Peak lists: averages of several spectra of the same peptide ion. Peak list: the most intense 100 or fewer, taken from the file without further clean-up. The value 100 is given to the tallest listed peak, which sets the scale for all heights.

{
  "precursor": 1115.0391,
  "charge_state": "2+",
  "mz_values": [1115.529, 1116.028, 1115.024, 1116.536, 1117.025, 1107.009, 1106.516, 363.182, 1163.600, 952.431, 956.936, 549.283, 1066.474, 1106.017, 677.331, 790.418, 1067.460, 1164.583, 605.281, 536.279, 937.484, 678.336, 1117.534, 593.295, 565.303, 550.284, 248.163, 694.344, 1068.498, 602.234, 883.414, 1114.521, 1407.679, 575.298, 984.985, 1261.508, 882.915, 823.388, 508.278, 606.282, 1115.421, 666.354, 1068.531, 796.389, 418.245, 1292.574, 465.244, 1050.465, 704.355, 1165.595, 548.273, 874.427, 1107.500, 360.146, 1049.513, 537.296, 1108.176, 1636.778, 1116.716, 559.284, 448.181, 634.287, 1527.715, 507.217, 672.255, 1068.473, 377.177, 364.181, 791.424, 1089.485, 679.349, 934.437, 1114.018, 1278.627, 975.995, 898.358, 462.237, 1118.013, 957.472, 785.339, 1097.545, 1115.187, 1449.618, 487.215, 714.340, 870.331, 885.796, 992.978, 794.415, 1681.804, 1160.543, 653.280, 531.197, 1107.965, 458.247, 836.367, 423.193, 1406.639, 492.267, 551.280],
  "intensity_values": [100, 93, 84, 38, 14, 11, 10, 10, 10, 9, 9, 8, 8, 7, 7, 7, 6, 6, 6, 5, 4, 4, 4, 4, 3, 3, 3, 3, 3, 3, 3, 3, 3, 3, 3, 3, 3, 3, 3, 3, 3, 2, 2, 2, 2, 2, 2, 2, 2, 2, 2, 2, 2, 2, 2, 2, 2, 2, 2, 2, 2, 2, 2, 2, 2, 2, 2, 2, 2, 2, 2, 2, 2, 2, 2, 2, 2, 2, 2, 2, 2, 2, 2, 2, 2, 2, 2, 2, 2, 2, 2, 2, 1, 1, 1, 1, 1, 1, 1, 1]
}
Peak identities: 248.163 [y2], 363.182 [y3], 462.237 [y4], 549.283 [y5], 677.331 [y6], 790.418 [y7], 937.484 [y8], 1163.600 [y10], 1406.639 [y12], 1636.778 [y14], 882.915 [y16^2], 465.244 [b4], 536.279 [b5], 593.295 [b6], 694.344 [b7], 823.388 [b8], 952.431 [b9], 1066.474 [b10], 1292.574 [b12], 1049.513 [y9-NH3], 575.298 [b6-H2O], 934.437 [b9-H2O], 508.278 [a5], 565.303 [a6], 666.354 [a7], 1106.017 [precursor-H2O^2], 1106.516 [precursor-NH3^2], 1115.024 [precursor^2], 377.177 [internal-FAGT], 364.181 [y3 M+1], 550.284 [y5 M+1], 551.280 [y5 M+2], 678.336 [y6 M+1], 679.349 [y6 M+2], 791.424 [y7 M+1], 883.414 [y16^2 M+1], 1067.460 [b10 M+1], 1068.473 [b10 M+2], 1107.009 [precursor-NH3^2 M+1], 1107.500 [precursor-NH3^2 M+2], 1115.529 [precursor^2 M+1], 1116.028 [precursor^2 M+2], 1116.536 [precursor^2 M+3]
Proposed peptide: FGIFAGTEENPEFIQSVDTK
Assignment confidence: firm
Modified residues: none; Molecular formula: C101H149N23O34; Calculated mass: 2228.0637 Da; Cleavages seen: 14 of 19

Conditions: The sample was taken from Zea mays. The fragments were produced by CID.